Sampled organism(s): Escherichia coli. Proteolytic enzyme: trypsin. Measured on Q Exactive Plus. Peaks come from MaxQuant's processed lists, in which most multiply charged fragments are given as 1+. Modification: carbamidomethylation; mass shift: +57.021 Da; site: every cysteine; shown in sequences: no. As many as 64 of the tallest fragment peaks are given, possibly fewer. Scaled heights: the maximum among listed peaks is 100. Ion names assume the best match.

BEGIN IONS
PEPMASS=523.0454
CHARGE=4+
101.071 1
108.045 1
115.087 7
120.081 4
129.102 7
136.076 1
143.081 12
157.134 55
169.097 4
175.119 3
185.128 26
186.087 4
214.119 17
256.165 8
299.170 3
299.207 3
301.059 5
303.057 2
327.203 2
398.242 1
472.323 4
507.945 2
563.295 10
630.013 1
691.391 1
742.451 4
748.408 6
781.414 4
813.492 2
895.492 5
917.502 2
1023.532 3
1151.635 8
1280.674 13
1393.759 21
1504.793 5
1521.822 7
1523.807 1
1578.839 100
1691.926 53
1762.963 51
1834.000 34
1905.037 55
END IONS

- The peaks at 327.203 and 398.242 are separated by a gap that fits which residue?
  The distance between the peaks is 71.039, which fits the residue mass of alanine (A), 71.037.

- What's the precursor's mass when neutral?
  With 1.00728 as the proton mass, (m/z − 1.00728) × 4 = 2088.152 Da.

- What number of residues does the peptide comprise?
  Peptide length = 20 residues.

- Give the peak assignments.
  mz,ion
175.119,y1 +R
563.295,y5
691.391,y6 +K
748.408,y7 +G
1023.532,y9 +QF
1151.635,y10 +K
1280.674,y11 +E
1393.759,y12 +I
1521.822,y13 +Q
507.945,y13(3+)
1578.839,y14 +G
1691.926,y15 +L
1762.963,y16 +A
1834.000,y17 +A
917.502,y17(2+)
1905.037,y18 +A
185.128,b2 +AL
256.165,b3 +A
327.203,b4 +A
398.242,b5 +A
1504.793,y13-NH3
781.414,y14-NH3(2+)
157.134,a2
299.207,a4
115.087,internal AA-CO
143.081,internal AA
186.087,internal GQ
214.119,internal AAA
299.170,internal LGQ
101.071,imm Q
120.081,imm F

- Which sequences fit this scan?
  ALAAALGQIEKQFGKGSIMR (99%)

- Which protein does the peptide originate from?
  Protein RecA (recA, P0A7G8), residues 10 to 29.